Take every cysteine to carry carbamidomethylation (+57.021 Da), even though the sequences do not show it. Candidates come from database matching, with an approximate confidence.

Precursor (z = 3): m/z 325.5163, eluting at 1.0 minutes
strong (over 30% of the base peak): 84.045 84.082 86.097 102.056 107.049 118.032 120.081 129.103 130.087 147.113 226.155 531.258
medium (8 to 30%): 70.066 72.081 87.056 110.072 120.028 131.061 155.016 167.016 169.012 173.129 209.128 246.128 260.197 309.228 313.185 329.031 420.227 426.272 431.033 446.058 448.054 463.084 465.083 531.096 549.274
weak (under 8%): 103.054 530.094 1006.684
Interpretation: KPSLECLK
Chance of being right: 99%
PTMs: only the fixed ones
Chemical formula: C42H75N11O13S
Calculated mass: 973.5267 Da
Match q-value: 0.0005
From protein: 4-diphosphocytidyl-2-C-methyl-D-erythritol kinase (ispE, O25984)
Position in protein: 209-216
Observed mass: 973.527 Da
Stretches of unproven order: K1-P2
Labelled peaks: 86.097 Imm-L/I, 226.155 b2, 84.082 Imm-K-NH3, 147.113 y1, 84.045 Imm-E-H2O, 130.087 y1-NH3, 129.103 y1-H2O, 102.056 Imm-E, 531.258 y4-H2O, 420.227 y3, 209.128 b2-NH3, 426.272 b4, 70.066 Imm-P, 260.197 y2, 313.185 b3, 549.274 y4

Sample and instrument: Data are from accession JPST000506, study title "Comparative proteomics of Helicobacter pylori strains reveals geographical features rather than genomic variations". Experimental condition: organism: Helicobacter pylori. Digestion enzyme: trypsin.